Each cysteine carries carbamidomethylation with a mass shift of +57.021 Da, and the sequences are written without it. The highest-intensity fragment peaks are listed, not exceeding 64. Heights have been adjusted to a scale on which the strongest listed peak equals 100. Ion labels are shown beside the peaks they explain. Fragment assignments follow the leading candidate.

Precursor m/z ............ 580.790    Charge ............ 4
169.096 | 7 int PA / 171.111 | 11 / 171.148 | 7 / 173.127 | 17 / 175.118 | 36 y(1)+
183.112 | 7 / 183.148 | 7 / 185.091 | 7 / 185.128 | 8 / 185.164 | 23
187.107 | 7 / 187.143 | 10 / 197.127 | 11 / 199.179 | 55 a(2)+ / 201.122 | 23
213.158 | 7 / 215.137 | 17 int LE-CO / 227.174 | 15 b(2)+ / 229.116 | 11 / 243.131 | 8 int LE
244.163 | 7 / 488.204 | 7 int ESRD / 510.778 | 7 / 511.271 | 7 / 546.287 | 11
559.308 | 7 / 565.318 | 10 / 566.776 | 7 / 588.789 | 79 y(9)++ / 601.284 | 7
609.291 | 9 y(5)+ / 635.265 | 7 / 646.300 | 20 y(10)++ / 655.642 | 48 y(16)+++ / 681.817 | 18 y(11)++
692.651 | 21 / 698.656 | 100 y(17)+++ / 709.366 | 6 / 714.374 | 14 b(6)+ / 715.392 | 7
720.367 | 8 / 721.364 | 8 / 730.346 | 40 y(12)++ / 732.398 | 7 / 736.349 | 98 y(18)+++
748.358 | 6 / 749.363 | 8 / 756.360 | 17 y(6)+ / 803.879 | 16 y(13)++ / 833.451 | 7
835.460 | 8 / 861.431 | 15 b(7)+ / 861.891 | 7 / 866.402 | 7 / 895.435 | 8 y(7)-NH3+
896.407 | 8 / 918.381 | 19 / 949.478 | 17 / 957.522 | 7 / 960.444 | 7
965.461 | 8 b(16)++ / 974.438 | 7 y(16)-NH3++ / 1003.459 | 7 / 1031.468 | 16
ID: ILESRDFPADTYRFFASER
Estimated confidence: firm
Alternative assignments: -
Modified residues: none; Elemental formula: C105H154N28O32; Share of listed intensity explained: 61%; Backbone bonds with an ion: 12 of 18; Neutral mass: 2319.131 Da; Order taken from the database: S4-D6, T11-R13, F15-A16, S17-E18

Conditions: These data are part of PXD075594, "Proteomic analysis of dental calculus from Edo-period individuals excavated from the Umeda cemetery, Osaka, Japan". Experimental condition: organism: Homo sapiens; material: dental calculus (archaeological). Digestion enzyme: trypsin. For these measurements the instrument was Q Exactive Plus and fragmentation was done by HCD.